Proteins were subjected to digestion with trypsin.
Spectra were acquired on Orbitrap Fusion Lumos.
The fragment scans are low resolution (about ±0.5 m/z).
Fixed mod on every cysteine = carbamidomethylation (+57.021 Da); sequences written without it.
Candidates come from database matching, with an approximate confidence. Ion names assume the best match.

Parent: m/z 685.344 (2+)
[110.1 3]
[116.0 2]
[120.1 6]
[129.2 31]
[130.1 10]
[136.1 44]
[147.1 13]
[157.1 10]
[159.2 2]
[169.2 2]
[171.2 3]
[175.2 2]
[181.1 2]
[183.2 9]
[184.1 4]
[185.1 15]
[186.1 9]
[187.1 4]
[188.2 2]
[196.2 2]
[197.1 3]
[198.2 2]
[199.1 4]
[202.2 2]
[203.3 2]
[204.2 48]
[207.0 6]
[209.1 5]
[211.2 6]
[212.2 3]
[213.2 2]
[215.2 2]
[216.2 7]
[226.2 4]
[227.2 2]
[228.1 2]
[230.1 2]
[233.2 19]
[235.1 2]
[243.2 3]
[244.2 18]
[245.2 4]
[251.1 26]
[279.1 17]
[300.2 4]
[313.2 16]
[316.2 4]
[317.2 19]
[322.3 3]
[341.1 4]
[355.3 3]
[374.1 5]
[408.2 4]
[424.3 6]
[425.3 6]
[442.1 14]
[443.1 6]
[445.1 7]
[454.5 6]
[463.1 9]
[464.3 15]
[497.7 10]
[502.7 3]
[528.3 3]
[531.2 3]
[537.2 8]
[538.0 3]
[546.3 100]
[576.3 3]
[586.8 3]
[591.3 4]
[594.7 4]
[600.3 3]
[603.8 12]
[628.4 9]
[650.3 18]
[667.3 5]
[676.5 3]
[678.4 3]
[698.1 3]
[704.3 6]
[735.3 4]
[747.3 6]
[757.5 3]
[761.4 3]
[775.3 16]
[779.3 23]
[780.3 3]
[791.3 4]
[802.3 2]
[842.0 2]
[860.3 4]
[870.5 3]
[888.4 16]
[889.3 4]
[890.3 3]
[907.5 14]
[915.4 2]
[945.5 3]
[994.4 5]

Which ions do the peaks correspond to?
147.1 y1, 204.2 y2, 317.2 y3, 464.3 y4, 650.3 y5, 779.3 y6, 907.5 y7, 497.7 y8^2+, 546.3 y9^2+, 279.1 b2, 463.1 b4, 591.3 b5, 129.2 y1-18, 300.2 y3-17, 761.4 y6-18, 445.1 b4-18, 888.4 b7-18, 251.1 a2, 120.1 immonium F, 780.3 y6 isotope

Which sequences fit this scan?
YDPSKEWFLGK - 0.99